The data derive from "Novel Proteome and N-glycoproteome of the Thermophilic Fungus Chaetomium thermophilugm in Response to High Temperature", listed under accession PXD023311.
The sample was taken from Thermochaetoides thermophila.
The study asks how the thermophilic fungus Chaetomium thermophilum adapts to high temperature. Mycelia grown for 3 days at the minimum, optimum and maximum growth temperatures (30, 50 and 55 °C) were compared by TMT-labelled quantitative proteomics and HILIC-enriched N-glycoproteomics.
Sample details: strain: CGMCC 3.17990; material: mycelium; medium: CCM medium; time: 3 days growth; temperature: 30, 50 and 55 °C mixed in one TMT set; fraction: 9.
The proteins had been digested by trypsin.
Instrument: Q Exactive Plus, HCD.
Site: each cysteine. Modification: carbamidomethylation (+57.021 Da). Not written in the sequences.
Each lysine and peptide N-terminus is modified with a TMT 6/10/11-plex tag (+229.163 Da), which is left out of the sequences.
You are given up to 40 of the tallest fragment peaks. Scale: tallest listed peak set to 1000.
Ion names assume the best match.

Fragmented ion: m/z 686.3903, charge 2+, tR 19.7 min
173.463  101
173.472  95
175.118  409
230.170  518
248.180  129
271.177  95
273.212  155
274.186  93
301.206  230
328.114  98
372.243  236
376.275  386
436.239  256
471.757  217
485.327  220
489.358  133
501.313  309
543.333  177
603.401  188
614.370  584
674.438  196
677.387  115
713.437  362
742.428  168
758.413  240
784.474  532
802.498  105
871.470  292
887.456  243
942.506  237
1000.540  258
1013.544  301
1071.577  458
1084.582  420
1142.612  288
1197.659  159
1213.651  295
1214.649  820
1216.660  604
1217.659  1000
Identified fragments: b4+ (614.370), intact tag (230.170), y10+ (1071.577), b9+ (1084.582), y1+ (175.118), y5+ (501.313), b8+ (1013.544), b6+ (871.470), y9+ (1000.540), y8+ (887.456), y7+ (758.413), b7+ (942.506), b2+ (372.243), b1+ (301.206), b3+ (485.327), b5+ (742.428), b10+ (1197.659), a1+ (273.212), precursor-H2O++ (677.387), y2-NH3+ (271.177)
Potential peptides:
* AALEQEAAAIR 99%
Theoretical neutral mass: 1370.7721 Da
Mass error: -4.4 ppm
Share of listed intensity explained: 48%
Cleavages seen: 10 of 10
Source protein: GYF domain-containing protein (CTHT_0064880, G0SG34)
Observed mass: 1370.766 Da